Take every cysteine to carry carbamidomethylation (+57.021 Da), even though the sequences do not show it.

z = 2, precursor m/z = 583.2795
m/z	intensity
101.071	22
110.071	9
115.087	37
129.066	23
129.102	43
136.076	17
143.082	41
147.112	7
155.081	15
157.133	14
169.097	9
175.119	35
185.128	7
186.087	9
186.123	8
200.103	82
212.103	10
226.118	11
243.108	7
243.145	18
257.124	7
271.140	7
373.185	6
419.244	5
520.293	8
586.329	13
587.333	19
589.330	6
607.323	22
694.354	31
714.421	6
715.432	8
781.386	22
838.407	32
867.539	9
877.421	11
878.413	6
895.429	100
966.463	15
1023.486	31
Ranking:
  AAGAGGSSSTMLR (0.90)
Mods: none
Formula: C45H80N16O18S
Matched intensity: 72%
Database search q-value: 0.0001
Source protein: Uncharacterized protein (NCU08379, Q7SGN7)
Position in protein: 60-72
Species: Neurospora crassa
Neutral mass: 1164.544 Da
Order not shown by the fragments: M11-L12
Peak labels:
175.119  y1
419.244  y3
520.293  y4
607.323  y5
694.354  y6
781.386  y7
838.407  y8
895.429  y9
966.463  y10
1023.486  y11
143.082  b2
200.103  b3
271.140  b4
877.421  y9-H2O
115.087  a2
243.145  a4
101.071  int. AG-CO
129.066  int. AG
186.087  int. GAG
243.108  int. GAGG
257.124  int. AGAG

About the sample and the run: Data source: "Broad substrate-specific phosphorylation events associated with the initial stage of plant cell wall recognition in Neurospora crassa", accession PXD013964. The sample was sourced from Neurospora crassa. Sample details: strain: FGSC 2489; genotype: wild type; medium: Vogel's salts, pre-grown on 2% sucrose; treatment: glucomannodextrins; dose: 2 mM; time: 2 minute. Protease: trypsin. Instrument for these spectra: Q Exactive.